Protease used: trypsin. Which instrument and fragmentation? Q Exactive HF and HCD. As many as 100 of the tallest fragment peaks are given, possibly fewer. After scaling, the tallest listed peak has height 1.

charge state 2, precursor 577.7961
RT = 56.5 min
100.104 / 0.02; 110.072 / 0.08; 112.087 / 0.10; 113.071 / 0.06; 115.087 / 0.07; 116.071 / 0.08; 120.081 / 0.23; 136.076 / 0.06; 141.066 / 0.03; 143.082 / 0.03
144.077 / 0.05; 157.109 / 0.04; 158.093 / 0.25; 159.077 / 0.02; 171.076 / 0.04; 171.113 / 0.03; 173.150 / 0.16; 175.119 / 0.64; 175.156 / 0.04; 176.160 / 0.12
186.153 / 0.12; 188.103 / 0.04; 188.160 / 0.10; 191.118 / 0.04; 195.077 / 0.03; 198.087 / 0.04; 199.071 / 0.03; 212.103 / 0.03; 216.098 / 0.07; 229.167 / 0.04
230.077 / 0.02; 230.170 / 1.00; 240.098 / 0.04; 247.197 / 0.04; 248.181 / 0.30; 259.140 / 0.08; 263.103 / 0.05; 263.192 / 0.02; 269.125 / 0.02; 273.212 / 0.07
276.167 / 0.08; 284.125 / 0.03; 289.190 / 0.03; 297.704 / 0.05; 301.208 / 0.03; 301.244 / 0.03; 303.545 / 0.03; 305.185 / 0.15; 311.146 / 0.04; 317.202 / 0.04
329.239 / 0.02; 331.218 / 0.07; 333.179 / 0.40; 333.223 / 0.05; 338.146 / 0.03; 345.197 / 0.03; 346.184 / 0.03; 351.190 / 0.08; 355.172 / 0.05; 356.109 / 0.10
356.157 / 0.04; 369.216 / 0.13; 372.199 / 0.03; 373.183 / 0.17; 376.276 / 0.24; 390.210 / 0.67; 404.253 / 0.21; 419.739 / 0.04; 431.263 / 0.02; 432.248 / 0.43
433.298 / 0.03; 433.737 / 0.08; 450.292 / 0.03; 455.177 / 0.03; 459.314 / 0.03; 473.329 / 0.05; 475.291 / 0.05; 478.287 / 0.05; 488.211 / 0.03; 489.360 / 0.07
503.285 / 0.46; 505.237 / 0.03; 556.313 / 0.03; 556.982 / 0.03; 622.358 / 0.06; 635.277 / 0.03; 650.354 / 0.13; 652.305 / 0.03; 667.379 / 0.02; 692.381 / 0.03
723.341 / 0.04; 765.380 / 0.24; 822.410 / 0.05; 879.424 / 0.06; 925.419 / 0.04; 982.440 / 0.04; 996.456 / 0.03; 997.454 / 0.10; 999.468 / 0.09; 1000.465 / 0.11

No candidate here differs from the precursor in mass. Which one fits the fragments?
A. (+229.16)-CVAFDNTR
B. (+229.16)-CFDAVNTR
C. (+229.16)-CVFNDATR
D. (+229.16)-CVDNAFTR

Chosen: A ((+229.16)-CVAFDNTR).

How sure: almost certain
What each peak is: imm(R-NH3) = 112.09 | imm(F) = 120.08 | y1-H2O = 157.11 | y1-NH3 = 158.09 | internal VA = 171.11 | y1 = 175.12 | internal NT-CO = 188.10 | internal NT-H2O = 198.09 | internal NT = 216.10 | internal DN = 230.08 | whole tag = 230.17 | y2-NH3 = 259.14 | internal FD = 263.10 | y2 = 276.17 | a1 = 305.19 | b1 = 333.18 | y3-H2O = 372.20 | y3-NH3 = 373.18 | y3 = 390.21 | a2 = 404.25 | b2 = 432.25 | a3 = 475.29 | y4-NH3 = 488.21 | b3 = 503.29 | y4 = 505.24 | a4 = 622.36 | y5-NH3 = 635.28 | b4 = 650.35 | y5 = 652.31 | y6 = 723.34 | b5 = 765.38 | y7 = 822.41 | b6 = 879.42